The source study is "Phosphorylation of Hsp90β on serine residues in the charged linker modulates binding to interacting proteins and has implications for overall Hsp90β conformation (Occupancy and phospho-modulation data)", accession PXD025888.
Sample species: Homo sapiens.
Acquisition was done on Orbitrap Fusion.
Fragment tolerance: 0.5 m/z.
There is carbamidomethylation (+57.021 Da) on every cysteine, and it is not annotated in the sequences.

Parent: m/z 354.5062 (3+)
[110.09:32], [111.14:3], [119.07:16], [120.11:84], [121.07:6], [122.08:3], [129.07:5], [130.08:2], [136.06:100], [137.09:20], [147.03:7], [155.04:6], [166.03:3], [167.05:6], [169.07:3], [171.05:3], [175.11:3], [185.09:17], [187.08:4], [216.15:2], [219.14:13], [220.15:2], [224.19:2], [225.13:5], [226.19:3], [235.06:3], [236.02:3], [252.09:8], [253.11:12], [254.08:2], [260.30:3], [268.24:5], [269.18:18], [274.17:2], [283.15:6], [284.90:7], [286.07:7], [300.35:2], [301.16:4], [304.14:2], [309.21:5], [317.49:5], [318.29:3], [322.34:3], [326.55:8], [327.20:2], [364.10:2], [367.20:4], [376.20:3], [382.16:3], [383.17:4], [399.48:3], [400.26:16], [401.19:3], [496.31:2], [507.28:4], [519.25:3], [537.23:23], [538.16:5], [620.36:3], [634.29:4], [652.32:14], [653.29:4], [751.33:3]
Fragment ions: y1 +R[+10.0083] (185.09); y2 +T (286.07); y3 +N (400.26); y4 +H (537.23); y4(2+) (269.18); y5 +D (652.32); y6 +V (751.33); y6(2+) (376.20); y1-18 (167.05); y3-17 (383.17); a2 (283.15); imm H (110.09); imm F (120.11); imm Y (136.06); y3 13C (401.19); y4 13C (538.16); y5 13C (653.29)
Peptide call: YFVDHNTR[+10.0083]
Confidence: firm, 99%
Other contenders: none in contention
Mods: a heavy SILAC label on R8
Elemental formula: C41[13C]6H66N10[15N]4O14
Monoisotopic mass: 1060.4966 Da
Precursor mass error: +0.2 ppm
Intensity explained: 61%
Bonds covered: 6 of 7